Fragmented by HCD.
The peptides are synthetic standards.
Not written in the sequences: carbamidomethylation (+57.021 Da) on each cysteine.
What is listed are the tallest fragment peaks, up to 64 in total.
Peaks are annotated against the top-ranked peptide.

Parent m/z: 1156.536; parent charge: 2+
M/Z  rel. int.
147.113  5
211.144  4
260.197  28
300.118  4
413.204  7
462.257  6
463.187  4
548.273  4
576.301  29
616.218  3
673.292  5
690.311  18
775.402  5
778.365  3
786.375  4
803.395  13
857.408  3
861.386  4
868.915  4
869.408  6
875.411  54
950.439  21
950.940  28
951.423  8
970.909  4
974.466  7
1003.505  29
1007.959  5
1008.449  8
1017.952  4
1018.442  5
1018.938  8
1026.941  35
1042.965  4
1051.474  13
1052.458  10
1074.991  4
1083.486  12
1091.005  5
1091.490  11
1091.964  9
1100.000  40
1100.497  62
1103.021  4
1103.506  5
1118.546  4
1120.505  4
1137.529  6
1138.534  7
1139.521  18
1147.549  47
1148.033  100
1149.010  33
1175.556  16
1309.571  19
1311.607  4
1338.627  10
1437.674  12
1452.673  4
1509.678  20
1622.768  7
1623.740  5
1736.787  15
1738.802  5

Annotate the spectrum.
- y1 +K, 147.113
- y2 +L, 260.197
- y4 +SD, 462.257
- y5 +N, 576.301
- y7 +SD, 778.365
- y8 +P, 875.411
- y9 +K, 1003.505
- y10 +D, 1118.546
- y11 +G, 1175.556
- y12 +Y, 1338.627
- y13 +N, 1452.673
- y14 +G, 1509.678
- y15 +L, 1622.768
- y16^2 +N, 868.915
- y17^2 +Y, 950.439
- y18^2 +D, 1007.959
- y19^2 +S, 1051.474
- y20^2 +P, 1100.000
- b2 +IP, 211.144
- b4 +SD, 413.204
- b6 +YN, 690.311
- b7 +L, 803.395
- b9 +GN, 974.466
- b10 +Y, 1137.529
- b12 +GD, 1309.571
- b13 +K, 1437.674
- b16 +PSD, 1736.787
- b19^2 +NSD, 1026.941
- b20^2 +L, 1083.486
- y8-18, 857.408
- y19-17^2, 1042.965
- y20-18^2, 1091.005
- y20-17^2, 1091.490
- b6-17, 673.292
- b7-17, 786.375
- b10-17, 1120.505
- b19-18^2, 1017.952
- b19-17^2, 1018.442
- b20-17^2, 1074.991
- a7, 775.402
- precursor-18^2, 1147.549
- precursor-17^2, 1148.033
- internal PSD, 300.118
- internal PSDNSD, 616.218
- y17^2+i, 950.940
- b19-17^2+i, 1018.938
- y20^2+i, 1100.497
- b10+i, 1138.534

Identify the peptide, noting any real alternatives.
IPSDYNLGNYGDKPSDNSDLK [99%]

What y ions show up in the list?
y1, y2, y4, y5, y7, y8, y9, y10, y11, y12, y13, y14, y15, y16, y17, y18, y19 and y20.

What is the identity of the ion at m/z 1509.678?
m/z 1509.678 is labelled y14, which refers to the last 14 residues (GNYGDKPSDNSDLK), charge 1+.